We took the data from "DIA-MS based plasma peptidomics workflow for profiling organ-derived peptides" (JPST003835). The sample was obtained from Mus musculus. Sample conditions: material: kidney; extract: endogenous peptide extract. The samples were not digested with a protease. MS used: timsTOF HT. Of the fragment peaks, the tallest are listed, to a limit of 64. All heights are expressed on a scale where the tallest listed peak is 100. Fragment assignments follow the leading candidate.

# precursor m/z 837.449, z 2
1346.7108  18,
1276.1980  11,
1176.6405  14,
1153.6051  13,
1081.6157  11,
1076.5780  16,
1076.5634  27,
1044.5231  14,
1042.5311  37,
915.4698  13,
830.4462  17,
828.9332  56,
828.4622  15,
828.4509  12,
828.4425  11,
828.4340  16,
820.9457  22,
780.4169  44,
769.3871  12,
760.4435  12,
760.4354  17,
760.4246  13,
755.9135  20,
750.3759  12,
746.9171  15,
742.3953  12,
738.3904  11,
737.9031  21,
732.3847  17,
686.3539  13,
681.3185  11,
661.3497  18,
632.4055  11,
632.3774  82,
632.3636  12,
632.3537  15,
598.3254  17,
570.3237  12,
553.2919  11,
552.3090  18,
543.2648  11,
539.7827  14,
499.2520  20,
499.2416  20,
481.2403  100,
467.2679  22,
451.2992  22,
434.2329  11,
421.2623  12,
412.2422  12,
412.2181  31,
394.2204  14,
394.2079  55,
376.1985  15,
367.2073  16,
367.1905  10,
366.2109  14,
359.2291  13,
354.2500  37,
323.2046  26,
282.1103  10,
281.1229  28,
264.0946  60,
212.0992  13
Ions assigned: b2 212.0992 | b3-H2O 281.1229 | b3-NH3 282.1103 | internal-PKK 354.2500 | b4-H2O 394.2079 | b4 412.2181 | b5-H2O 481.2403 | b5 499.2520 | a6 570.3237 | b6 598.3254 | y5 632.3774 | b14-H2O++ 737.9031 | b14-NH3++ 738.3904 | b14++ 746.9171 | y6 760.4354 | b8-NH3 769.3871 | y14++ 780.4169 | precursor-H2O++ 828.4425 | precursor-NH3++ 828.9332 | b10 1042.5311 | y9 1076.5780 | b13-H2O 1346.7108
Peptide: NPSISVSTQQPPKKY
How sure: very strong, 99%
Modifications: none
Molecular formula: C74H120N20O24
Monoisotopic mass: 1672.8784 Da
Source protein: Lipoma-preferred partner homolog (Lpp, Q8BFW7)
Neutral mass: 1672.883 Da
Order not shown by the fragments: S3-I4, S7-Q9, P11-K14